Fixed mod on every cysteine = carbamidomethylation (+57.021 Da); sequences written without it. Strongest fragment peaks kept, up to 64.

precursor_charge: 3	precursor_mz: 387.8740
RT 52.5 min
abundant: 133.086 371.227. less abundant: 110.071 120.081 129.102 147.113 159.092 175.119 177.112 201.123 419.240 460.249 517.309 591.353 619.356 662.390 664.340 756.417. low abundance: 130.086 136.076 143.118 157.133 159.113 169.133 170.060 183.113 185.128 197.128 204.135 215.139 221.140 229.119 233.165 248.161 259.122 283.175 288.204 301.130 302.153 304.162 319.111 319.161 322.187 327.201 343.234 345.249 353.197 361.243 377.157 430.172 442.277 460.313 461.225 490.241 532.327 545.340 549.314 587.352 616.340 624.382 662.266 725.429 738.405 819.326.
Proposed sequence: IEYHSIPFR
ID confidence: 0.99
Modifications: none
Theoretical neutral mass: 1160.5978 Da
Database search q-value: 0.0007
Residues the ladder does not order: I1-Y3
Peaks accounted for:
- Imm-H, 110.071
- Imm-F, 120.081
- Imm-Y, 136.076
- y1, 175.119
- a2, 215.139
- y2, 322.187
- y3, 419.240
- int. EYH, 430.172
- y4, 532.327
- y5, 619.356
- y6-H2O, 738.405
- y6, 756.417

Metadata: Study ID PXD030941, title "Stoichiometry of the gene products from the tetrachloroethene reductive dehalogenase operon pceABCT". The peptides result from digestion with trypsin. Acquisition was done on Orbitrap Exploris 480.